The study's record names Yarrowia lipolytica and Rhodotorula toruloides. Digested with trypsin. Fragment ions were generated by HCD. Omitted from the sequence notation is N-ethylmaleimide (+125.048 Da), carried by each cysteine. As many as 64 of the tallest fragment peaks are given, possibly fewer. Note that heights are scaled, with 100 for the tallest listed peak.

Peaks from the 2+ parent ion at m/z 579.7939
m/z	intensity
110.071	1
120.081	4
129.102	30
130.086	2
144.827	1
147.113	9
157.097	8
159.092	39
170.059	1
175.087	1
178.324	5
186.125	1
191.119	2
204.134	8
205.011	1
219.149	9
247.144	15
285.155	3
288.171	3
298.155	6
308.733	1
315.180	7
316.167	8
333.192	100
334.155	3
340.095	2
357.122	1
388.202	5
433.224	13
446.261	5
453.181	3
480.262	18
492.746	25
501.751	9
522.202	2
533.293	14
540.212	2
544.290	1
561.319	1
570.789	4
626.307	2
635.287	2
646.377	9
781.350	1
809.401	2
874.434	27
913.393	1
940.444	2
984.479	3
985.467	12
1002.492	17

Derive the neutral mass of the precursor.
In daltons, 1157.573, from (m/z − 1.00728) × 2.

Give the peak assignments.
147.113 → y1
204.134 → y2
446.261 → y4
533.293 → y5
646.377 → y6
874.434 → y7
1002.492 → y8
501.751 → y8++
157.097 → b2
285.155 → b3
130.086 → y1-NH3
186.125 → y2-H2O
315.180 → y6-NH3++
984.479 → y8-H2O
985.467 → y8-NH3
492.746 → y8-H2O++
129.102 → a2
570.789 → parent-H2O++
357.122 → QC internal

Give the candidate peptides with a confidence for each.
GVQCLSLEGK (99%)

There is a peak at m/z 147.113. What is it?
The peak at m/z 147.113 belongs to y1, i.e. the last residue (K), charge 1+.